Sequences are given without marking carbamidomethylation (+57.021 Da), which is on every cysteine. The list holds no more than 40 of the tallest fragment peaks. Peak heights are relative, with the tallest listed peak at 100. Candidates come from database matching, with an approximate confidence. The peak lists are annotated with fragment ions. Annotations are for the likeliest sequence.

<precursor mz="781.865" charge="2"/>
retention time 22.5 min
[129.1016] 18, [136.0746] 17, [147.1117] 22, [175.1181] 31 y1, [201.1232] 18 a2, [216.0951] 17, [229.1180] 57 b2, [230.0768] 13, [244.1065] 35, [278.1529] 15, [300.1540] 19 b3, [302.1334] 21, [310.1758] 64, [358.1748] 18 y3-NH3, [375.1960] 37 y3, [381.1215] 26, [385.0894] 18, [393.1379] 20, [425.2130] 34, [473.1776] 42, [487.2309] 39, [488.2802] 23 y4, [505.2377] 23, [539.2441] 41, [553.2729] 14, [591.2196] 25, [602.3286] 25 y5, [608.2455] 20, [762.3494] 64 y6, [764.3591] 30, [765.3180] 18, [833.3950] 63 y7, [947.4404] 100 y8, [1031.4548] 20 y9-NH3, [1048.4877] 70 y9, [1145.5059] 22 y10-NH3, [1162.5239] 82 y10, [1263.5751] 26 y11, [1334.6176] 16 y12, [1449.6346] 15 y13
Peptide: IDATNTNACNLAER (very strong, 99%)
Mods: only the fixed ones; Calculated mass: 1561.7155 Da; Backbone bonds with an ion: 12 of 13; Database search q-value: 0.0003; Neutral mass: 1561.715 Da; Residues whose order the peaks leave open: A12-E13

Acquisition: Proteins were proteolysed with trypsin. Acquisition details: instrument Q Exactive HF, fragmentation HCD.